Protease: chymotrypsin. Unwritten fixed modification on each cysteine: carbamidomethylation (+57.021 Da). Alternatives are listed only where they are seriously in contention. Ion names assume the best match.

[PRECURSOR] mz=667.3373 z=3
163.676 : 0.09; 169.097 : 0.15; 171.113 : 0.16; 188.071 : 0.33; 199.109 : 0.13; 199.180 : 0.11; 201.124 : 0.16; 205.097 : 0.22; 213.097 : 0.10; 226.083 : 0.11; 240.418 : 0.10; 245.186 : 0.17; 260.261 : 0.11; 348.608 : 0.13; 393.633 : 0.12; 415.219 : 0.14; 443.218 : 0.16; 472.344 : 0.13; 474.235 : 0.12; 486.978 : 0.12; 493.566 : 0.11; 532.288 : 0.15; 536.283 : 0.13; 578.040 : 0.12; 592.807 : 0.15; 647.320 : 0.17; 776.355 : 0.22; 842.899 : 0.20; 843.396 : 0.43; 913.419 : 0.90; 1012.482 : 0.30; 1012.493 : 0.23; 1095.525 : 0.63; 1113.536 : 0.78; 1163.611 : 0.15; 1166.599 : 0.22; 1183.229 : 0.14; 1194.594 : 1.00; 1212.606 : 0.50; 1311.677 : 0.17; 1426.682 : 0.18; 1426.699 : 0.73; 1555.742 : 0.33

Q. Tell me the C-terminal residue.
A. It is leucine or isoleucine (L/I).

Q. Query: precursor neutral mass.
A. 1998.990 Da. Working: subtract the proton mass 1.00728 from the m/z, then multiply by 3.

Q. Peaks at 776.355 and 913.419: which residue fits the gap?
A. Difference 137.064, in line with histidine (H) (residue mass 137.059).

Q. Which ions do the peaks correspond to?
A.
201.124: internal VT
245.186: y2
415.219: internal TVVD
443.218: internal VVDE
532.288: b4
647.320: b5
776.355: b6
842.899: b14^2
913.419: b7
1012.482: b8
1095.525: b9-H2O
1113.536: b9
1194.594: b10-H2O
1212.606: b10
1311.677: b11
1426.699: b12
1555.742: b13

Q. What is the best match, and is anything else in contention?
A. RLFDDEHVTVVDEEAIL [0.99]

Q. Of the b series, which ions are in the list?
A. b4, b5, b6, b7, b8, b9, b10, b11, b12, b13 and b14.